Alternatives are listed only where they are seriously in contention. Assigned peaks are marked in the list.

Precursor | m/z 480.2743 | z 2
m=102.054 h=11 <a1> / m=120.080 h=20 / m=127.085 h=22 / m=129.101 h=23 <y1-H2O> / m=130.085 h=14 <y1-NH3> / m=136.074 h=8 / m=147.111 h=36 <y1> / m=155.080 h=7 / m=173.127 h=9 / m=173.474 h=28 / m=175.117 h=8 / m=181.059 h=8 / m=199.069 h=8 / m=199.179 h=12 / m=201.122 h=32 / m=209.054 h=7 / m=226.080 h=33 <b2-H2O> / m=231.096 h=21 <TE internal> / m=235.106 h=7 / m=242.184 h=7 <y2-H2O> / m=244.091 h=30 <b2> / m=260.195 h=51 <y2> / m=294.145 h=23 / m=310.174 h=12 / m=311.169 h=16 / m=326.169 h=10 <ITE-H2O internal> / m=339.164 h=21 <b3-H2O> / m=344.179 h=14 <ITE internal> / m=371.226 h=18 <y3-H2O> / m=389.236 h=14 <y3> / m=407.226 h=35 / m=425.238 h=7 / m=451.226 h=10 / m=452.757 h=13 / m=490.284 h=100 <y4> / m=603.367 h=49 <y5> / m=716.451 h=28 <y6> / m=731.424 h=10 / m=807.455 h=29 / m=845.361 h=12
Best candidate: ENLITELK
Match probability: 99%
Precursor mass error: +0.6 ppm; Explained intensity: 58%; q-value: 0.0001

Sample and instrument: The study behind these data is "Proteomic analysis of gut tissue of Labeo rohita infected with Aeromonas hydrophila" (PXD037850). The sample comes from Labeo rohita. Recorded for this sample: material: intestine tissue; treatment: vehicle (PBS injection); time: 48 hours post infection. The peptides come from proteins digested with trypsin. The fragmentation method was HCD, and the measurements were made on Orbitrap Fusion.